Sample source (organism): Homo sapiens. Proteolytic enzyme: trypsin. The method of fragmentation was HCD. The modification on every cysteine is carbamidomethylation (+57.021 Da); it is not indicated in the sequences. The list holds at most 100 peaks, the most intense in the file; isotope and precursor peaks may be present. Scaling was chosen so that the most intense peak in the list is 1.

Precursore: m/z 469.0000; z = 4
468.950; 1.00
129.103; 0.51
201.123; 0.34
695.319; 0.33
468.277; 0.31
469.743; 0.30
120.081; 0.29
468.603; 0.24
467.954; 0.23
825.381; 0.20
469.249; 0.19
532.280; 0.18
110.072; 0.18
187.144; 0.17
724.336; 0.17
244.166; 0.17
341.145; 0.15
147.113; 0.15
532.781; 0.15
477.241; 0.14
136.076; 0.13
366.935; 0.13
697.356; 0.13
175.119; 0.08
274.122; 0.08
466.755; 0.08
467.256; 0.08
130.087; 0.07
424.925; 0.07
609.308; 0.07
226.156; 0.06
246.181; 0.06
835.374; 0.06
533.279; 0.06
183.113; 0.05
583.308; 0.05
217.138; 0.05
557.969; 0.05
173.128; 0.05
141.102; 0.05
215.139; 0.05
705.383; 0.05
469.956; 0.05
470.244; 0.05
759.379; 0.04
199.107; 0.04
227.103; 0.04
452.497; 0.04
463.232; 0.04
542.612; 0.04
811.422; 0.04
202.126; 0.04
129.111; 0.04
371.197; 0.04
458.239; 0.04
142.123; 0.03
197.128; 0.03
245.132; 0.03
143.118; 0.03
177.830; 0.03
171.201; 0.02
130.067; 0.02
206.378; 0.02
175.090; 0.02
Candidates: {"YLENGKETLQRAEPPK": 0.60}
Observed mass: 1871.971 Da
Assignments:
mz,ion
129.10,y1-H2O
130.09,y1-NH3
136.08,imm(Y)
147.11,y1
226.16,y2-H2O
244.17,y2